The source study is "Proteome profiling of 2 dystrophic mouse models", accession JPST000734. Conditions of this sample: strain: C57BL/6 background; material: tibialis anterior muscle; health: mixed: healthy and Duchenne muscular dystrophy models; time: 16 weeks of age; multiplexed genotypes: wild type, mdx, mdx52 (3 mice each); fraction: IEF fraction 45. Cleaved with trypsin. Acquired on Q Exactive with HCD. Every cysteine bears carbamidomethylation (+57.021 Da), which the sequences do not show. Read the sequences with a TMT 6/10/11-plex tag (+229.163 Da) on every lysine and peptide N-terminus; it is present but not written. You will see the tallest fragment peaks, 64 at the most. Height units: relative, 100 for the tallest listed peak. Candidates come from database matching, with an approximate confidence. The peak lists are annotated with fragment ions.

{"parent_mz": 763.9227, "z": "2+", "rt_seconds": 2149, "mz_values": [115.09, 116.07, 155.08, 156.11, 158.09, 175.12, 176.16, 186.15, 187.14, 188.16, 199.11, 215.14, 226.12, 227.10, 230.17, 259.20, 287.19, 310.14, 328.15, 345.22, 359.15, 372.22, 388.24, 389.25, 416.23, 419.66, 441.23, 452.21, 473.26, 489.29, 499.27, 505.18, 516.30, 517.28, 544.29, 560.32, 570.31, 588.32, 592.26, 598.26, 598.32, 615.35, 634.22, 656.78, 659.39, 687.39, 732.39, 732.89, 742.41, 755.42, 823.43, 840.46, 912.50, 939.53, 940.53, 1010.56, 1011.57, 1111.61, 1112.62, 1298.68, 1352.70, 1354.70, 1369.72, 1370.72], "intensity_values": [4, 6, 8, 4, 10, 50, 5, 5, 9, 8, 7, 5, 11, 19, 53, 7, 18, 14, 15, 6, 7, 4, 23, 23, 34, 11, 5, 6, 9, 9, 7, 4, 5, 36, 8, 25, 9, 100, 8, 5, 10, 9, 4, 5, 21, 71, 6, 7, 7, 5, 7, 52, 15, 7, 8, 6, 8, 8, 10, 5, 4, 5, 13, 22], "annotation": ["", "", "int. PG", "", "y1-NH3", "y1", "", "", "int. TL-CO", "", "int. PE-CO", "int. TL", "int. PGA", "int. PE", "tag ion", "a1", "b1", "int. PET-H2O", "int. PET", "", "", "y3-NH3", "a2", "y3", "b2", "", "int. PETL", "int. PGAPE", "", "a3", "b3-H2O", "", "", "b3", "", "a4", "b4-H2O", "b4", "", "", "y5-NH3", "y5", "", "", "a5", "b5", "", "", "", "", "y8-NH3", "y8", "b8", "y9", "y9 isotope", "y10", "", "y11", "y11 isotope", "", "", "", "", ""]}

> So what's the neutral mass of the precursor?
1525.831 Da, obtained as 2 × (m/z − 1.00728).

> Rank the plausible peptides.
GETAVPGAPETLR
Estimated confidence: 0.99
Competing matches: n/a

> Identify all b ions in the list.
b1, b2, b3, b4, b5 and b8.

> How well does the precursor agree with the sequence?
The m/z should be 763.9224 in theory, so the error is +0.4 ppm.